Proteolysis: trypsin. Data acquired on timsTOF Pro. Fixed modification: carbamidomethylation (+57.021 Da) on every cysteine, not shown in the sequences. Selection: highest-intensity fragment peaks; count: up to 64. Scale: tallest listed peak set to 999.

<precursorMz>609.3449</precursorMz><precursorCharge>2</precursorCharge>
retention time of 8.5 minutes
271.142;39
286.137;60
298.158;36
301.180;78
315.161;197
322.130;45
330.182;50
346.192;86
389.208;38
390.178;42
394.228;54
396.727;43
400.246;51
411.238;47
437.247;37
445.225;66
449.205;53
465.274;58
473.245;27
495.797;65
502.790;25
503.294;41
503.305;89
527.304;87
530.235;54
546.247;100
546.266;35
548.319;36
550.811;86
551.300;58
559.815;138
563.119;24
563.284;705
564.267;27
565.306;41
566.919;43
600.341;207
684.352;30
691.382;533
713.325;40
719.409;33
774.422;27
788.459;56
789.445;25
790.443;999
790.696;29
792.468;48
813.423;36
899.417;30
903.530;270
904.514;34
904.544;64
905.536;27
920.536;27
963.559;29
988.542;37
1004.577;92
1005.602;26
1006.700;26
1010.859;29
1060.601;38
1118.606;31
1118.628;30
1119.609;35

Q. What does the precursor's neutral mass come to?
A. Result 1216.675 Da; calc: (m/z − 1.00728) × 2.

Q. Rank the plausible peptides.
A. VNTIVKPYQR
Reliability: confident, 99%

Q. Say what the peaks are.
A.
* 790.443 = y(6)
* 563.284 = y(4)
* 691.382 = y(5)
* 903.530 = y(7)
* 600.341 = p-H2O++
* 315.161 = b(3)
* 559.815 = y(9)++
* 1004.577 = y(8)
* 527.304 = b(5)
* 550.811 = y(9)-H2O++
* 346.192 = y(5)++
* 551.300 = y(9)-NH3++
* 449.205 = y(3)-NH3
* 546.266 = y(4)-NH3
* 1118.628 = y(9)
* 502.790 = y(8)++

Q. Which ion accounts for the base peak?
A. m/z 790.443, ion y(6), the last 6 residues (VKPYQR), charge 1+.

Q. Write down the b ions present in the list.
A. b3 and b5.

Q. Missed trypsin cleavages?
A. Zero missed sites.